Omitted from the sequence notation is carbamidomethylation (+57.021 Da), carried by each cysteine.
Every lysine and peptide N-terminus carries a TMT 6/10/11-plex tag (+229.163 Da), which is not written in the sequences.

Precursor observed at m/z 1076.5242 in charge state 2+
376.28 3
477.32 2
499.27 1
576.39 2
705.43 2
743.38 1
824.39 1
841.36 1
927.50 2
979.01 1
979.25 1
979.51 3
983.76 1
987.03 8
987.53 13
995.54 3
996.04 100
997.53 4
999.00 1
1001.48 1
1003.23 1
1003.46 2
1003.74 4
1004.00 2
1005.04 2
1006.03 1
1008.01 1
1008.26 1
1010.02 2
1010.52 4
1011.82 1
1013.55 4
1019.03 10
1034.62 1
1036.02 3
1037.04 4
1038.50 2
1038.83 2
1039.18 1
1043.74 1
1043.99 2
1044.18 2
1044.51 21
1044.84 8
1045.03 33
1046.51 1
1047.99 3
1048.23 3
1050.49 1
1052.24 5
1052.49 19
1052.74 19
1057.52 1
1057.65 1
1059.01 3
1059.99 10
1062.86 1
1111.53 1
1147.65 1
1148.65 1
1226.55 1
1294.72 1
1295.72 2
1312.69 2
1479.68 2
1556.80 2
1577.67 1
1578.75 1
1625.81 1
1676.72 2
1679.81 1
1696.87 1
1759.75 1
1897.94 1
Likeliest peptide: EAS[+79.9663]NM[+15.9949]FNNTLEVTK - 90%
Molecular formula: C83[13C]8H149N20[15N]2O33PS
Theoretical neutral mass: 2151.0325 Da
Precursor mass error: +0.6 ppm
Matched intensity: 5%
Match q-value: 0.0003
Taxon: Plasmodium falciparum
Neutral mass: 2151.034 Da
Labelled peaks:
376.28	y1
477.32	y2
576.39	y3
705.43	y4
1147.65	y8
1294.72	y9
499.27	b3-H3PO4
1759.75	b13-NH3
1148.65	y8 iso1
1295.72	y9 iso1

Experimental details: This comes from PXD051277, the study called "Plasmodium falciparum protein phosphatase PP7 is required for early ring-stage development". Origin (species): Plasmodium falciparum 3D7. The protein sample was treated with trypsin for digestion. Data were collected with CID fragmentation on Orbitrap Eclipse.